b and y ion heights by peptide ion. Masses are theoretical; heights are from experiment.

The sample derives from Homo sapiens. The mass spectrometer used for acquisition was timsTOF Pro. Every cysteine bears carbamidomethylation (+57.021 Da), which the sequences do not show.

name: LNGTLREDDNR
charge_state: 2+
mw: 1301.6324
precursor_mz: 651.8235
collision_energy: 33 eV
moz: [289.162, 386.203, 404.189, 519.216, 648.258, 655.389, 784.431, 899.458, 1014.485]
height: [100, 35, 52, 32, 48, 31, 15, 7, 69]
ion: ["y2", "b4", "y3", "y4", "y5", "b6", "b7", "b8", "b9"]

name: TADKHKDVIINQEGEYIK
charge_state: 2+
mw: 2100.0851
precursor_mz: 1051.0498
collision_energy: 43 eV
moz: [423.260, 553.273, 681.368, 738.367, 796.395, 895.463, 1008.547, 1121.631]
height: [20, 86, 55, 100, 76, 20, 51, 41]
ion: ["y3", "b5", "b6", "y6", "b7", "b8", "b9", "b10"]

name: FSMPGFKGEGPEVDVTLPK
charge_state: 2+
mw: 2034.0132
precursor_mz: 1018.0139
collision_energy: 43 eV
moz: [244.166, 557.366, 667.291, 672.393, 771.461, 795.386, 981.450, 997.556, 1054.578, 1240.642]
height: [100, 28, 77, 35, 37, 18, 85, 55, 65, 56]
ion: ["y2", "y5", "b6", "y6", "y7", "b7", "b9", "y9", "y10", "y12"]

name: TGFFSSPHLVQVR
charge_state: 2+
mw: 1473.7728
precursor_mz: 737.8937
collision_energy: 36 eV
moz: [306.145, 402.246, 501.314, 614.398, 627.277, 724.330, 751.457, 848.510, 935.542, 1022.574, 1169.643, 1201.600, 1373.732]
height: [37, 75, 83, 72, 55, 80, 71, 100, 69, 17, 63, 77, 37]
ion: ["b3", "y3", "y4", "y5", "b6", "b7", "y6", "y7", "y8", "y9", "y10", "b11", "y12"]

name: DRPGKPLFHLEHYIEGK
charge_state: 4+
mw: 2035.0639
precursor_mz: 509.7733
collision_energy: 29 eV
moz: [272.135, 305.166, 326.182, 382.724, 426.210, 446.261, 524.788, 554.305, 563.288, 581.330, 609.324, 636.822, 645.851, 651.357, 693.364, 714.381, 741.891, 746.383, 764.441, 795.912, 875.426, 911.510, 988.510, 1048.569, 1125.569, 1161.653]
height: [35, 37, 40, 29, 44, 20, 49, 100, 75, 62, 31, 34, 65, 35, 14, 32, 38, 19, 21, 21, 12, 12, 33, 31, 7, 19]
ion: ["b2", "y5^2", "b6^2", "b7^2", "b4", "y4", "b9^2", "b5", "y9^2", "b10^2", "y5", "y10^2", "b11^2", "b6", "y11^2", "b12^2", "y12^2", "y6", "b7", "b13^2", "y7", "b8", "y8", "b9", "y9", "b10"]

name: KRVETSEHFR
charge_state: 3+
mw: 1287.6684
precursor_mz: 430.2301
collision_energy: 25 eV
moz: [230.127, 257.161, 285.203, 294.648, 322.187, 338.164, 384.272, 388.688, 453.209, 459.246, 484.251, 502.743, 513.314, 557.786, 580.794, 588.289, 614.362, 675.321, 701.394, 776.369, 830.437, 905.411, 967.496, 1004.480]
height: [14, 8, 11, 2, 84, 24, 7, 11, 2, 100, 11, 12, 11, 5, 22, 37, 5, 23, 14, 15, 18, 6, 9, 10]
ion: ["y3^2", "b4^2", "b2", "y4^2", "y2", "y5^2", "b3", "y6^2", "y7^2", "y3", "b8^2", "y8^2", "b4", "b9^2", "y9^2", "y4", "b5", "y5", "b6", "y6", "b7", "y7", "b8", "y8"]

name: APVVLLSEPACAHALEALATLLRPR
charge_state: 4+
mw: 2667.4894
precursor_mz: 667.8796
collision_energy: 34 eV
moz: [268.166, 367.234, 378.248, 413.767, 428.273, 470.309, 480.318, 505.827, 570.348, 593.402, 626.890, 662.409, 730.938, 766.457, 809.477, 826.526, 846.472, 881.991, 921.993, 930.517, 939.610, 995.039, 1010.647, 1038.555, 1095.097, 1151.639]
height: [27, 30, 39, 7, 43, 57, 40, 43, 35, 22, 21, 26, 9, 23, 33, 16, 50, 18, 9, 49, 8, 48, 7, 100, 28, 49]
ion: ["b3", "b4", "y6^2", "y7^2", "y3", "y8^2", "b5", "y9^2", "y10^2", "b6", "y11^2", "y12^2", "y13^2", "y14^2", "b8", "y7", "y15^2", "y16^2", "b18^2", "y17^2", "y8", "y18^2", "y9", "y19^2", "y20^2", "y21^2"]

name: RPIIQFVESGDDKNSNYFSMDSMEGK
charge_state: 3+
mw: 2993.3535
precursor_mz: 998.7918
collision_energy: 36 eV
moz: [333.177, 480.329, 551.249, 608.388, 666.276, 743.388, 755.456, 797.317, 800.410, 819.350, 876.864, 884.349, 900.947, 982.479, 1056.013, 1070.599, 1070.925, 1165.050, 1242.648, 1266.079, 1419.633, 1509.599]
height: [57, 22, 42, 64, 46, 26, 38, 13, 100, 72, 46, 27, 24, 23, 54, 10, 45, 24, 47, 30, 65, 21]
ion: ["y3", "b4", "y5", "b5", "y6", "b13^2", "b6", "y7", "b14^2", "y14^2", "y15^2", "y8", "b16^2", "b17^2", "b18^2", "b9", "y19^2", "b20^2", "b11", "b22^2", "y25^2", "y13"]

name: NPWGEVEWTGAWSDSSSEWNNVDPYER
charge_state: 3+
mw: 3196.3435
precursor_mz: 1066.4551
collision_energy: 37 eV
moz: [304.162, 398.182, 455.204, 467.225, 503.733, 564.278, 584.246, 596.773, 661.294, 679.305, 683.315, 748.326, 778.373, 791.842, 812.357, 849.356, 892.416, 892.872, 985.911, 998.437, 1006.459, 1021.430, 1049.940, 1099.484, 1100.464, 1156.506, 1192.538, 1193.504, 1227.543, 1321.581, 1408.613, 1413.622]
height: [36, 15, 11, 18, 54, 100, 11, 15, 25, 89, 31, 21, 21, 5, 45, 11, 46, 21, 22, 31, 10, 29, 38, 27, 22, 25, 12, 13, 22, 18, 10, 24]
ion: ["y2", "b3", "b4", "y3", "y8^2", "y4", "b5", "y9^2", "y10^2", "y5", "b6", "y12^2", "y6", "y13^2", "b7", "y14^2", "y7", "y15^2", "y16^2", "b8", "y8", "y17^2", "y18^2", "b9", "y19^2", "b10", "y9", "y20^2", "b11", "y10", "y11", "b12"]

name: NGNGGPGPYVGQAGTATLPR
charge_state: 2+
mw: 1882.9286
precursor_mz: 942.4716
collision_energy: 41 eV
moz: [272.172, 286.115, 385.256, 400.158, 486.303, 554.232, 557.341, 715.410, 786.447, 814.348, 913.416, 914.505, 970.438, 971.527, 1070.595, 1330.711]
height: [92, 81, 13, 67, 12, 36, 49, 76, 54, 59, 55, 58, 13, 100, 12, 29]
ion: ["y2", "b3", "y3", "b5", "y4", "b7", "y5", "y7", "y8", "b9", "b10", "y9", "b11", "y10", "y11", "y13"]